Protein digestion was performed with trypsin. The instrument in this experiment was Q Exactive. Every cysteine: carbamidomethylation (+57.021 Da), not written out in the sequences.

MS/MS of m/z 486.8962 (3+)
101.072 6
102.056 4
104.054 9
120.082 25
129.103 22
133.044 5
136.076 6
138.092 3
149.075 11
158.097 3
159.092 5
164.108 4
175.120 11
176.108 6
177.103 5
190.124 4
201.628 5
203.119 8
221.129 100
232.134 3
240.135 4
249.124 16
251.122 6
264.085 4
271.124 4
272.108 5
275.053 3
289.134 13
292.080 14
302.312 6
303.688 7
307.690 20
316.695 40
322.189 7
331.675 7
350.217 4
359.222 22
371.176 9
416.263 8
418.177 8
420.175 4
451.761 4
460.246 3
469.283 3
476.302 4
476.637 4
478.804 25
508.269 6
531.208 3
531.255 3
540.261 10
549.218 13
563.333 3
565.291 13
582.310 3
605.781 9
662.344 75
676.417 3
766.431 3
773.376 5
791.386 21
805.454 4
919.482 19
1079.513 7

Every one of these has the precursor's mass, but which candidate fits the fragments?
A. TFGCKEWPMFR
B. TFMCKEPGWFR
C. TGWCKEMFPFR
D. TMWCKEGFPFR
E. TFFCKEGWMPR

The answer is B.

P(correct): 99%
Peak assignments:
* 102.056 = immonium E
* 104.054 = immonium M
* 120.082 = immonium F
* 133.044 = immonium C(cam)
* 159.092 = immonium W
* 175.120 = y1
* 221.129 = a2
* 249.124 = b2
* 264.085 = internal MC-CO
* 289.134 = internal CK
* 292.080 = internal MC
* 322.189 = y2
* 331.675 = y5^2
* 418.177 = internal CKE
* 420.175 = internal MCK
* 460.246 = y7^2
* 508.269 = y3
* 531.255 = y8-H2O^2
* 540.261 = y8^2
* 549.218 = internal MCKE
* 565.291 = y4
* 605.781 = y9^2
* 662.344 = y5
* 773.376 = y6-H2O
* 791.386 = y6
* 919.482 = y7
* 1079.513 = y8